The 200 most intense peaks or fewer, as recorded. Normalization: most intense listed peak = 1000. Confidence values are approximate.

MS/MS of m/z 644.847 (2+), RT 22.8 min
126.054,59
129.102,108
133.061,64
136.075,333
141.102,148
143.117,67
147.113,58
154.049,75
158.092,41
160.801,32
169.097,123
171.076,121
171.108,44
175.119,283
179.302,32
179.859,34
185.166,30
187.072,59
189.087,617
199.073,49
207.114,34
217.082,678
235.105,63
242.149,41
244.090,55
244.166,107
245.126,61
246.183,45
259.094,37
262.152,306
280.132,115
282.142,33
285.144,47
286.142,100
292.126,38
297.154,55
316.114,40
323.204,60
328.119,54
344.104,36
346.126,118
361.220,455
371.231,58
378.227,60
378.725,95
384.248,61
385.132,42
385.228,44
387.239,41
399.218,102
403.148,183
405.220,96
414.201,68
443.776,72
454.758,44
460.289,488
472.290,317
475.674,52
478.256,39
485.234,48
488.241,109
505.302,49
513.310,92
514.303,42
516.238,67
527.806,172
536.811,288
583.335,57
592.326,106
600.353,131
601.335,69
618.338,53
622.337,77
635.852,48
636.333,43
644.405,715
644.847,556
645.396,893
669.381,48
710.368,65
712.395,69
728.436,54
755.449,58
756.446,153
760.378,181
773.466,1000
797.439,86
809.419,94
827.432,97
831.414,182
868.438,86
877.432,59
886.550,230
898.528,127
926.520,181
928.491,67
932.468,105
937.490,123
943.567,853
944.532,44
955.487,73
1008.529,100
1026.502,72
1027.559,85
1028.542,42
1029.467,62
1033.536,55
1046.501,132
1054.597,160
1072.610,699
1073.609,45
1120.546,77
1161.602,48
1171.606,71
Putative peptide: SEEGLQK(cam)VVSR
Posterior probability: 90%
Monoisotopic mass: 1287.6783 Da; Matched intensity: 55%; Bond coverage: 10 of 10; Protein: 11-beta-hydroxysteroid dehydrogenase 1 (Hsd11b1, P50172); Residues: 67-77; Neutral mass: 1287.679 Da; Order not fixed by the main ion series: none
Peaks accounted for:
158.092: y1-NH3
175.119: y1
187.072: internal EG
189.087: a2
199.073: b2-H2O
217.082: b2
242.149: internal LQ
245.126: y2-NH3
259.094: internal EE
262.152: y2
316.114: internal EEG
323.204: y5²⁺
328.119: b3-H2O
346.126: b3
361.220: y3
378.227: y6-H2O²⁺
378.725: y6-NH3²⁺
385.132: b4-H2O
387.239: y6²⁺
403.148: b4
443.776: y7²⁺
460.289: y4
472.290: y8²⁺
516.238: b5
527.806: y9-H2O²⁺
536.811: y9²⁺
592.326: y10-H2O²⁺
601.335: y10²⁺
635.852: precursor-H2O²⁺
636.333: precursor-NH3²⁺
644.847: precursor²⁺
755.449: y6-H2O
756.446: y6-NH3
773.466: y6
886.550: y7
928.491: b8
943.567: y8
1027.559: b9
1054.597: y9-H2O
1072.610: y9
1073.609: y9 M+1

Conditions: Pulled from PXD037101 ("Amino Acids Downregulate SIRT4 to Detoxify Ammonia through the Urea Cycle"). The biological source of the sample is Mus musculus. Sample details: material: liver; extract: carbamyl-lysine peptide immunoenrichment. The protease used was trypsin. Spectra from Orbitrap Fusion Lumos, fragmentation method HCD.